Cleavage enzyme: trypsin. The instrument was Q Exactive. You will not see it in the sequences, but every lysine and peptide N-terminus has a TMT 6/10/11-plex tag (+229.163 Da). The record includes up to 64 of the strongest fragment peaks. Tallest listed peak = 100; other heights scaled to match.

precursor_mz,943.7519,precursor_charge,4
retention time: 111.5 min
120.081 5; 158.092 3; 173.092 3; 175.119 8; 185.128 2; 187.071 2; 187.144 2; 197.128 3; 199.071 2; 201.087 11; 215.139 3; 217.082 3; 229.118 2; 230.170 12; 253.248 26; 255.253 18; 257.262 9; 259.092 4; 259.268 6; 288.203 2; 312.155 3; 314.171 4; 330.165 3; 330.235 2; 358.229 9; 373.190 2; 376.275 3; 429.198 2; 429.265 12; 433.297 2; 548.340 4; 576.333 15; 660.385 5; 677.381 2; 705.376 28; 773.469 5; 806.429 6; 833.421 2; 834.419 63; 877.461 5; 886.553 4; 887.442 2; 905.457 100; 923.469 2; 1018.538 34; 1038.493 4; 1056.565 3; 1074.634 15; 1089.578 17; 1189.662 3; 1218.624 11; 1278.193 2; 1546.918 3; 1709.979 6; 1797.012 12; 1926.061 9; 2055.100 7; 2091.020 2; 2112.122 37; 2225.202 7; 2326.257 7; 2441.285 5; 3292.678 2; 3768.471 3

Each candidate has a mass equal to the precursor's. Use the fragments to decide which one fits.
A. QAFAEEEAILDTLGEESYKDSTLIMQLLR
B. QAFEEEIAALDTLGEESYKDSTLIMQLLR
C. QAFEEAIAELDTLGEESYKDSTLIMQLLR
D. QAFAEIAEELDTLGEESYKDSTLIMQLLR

Answer: C
Matched b and y ions: 22 for A, 23 for B, 26 for C and 22 for D.

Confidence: 99%
Fragment assignments: 120.081 (Imm-F), 158.092 (y1-NH3), 173.092 (internal-EA-CO), 175.119 (y1), 185.128 (internal-AI), 187.071 (internal-GE), 187.144 (internal-TL-CO), 197.128 (internal-TL-H2O), 199.071 (internal-DT-H2O), 201.087 (internal-EA), 215.139 (internal-TL), 217.082 (internal-DT), 229.118 (internal-LD), 230.170 (tag ion), 259.092 (internal-EE), 288.203 (y2), 312.155 (internal-LDT-H2O), 314.171 (internal-EAI), 330.165 (internal-LDT), 330.235 (a1), 358.229 (b1), 373.190 (internal-IMQ), 429.198 (internal-AELD), 429.265 (b2), 548.340 (a3), 576.333 (b3), 660.385 (y5), 677.381 (a4), 705.376 (b4), 773.469 (y6), 806.429 (a5), 834.419 (b5), 877.461 (a6), 886.553 (y7), 887.442 (b6-H2O), 905.457 (b6), 1018.538 (b7), 1056.565 (y16 2+), 1074.634 (y9), 1089.578 (b8), 1189.662 (y10), 1218.624 (b9), 1546.918 (y11), 1709.979 (y12), 1797.012 (y13), 1926.061 (y14), 2055.100 (y15), 2112.122 (y16), 2225.202 (y17), 2326.257 (y18), 2441.285 (y19)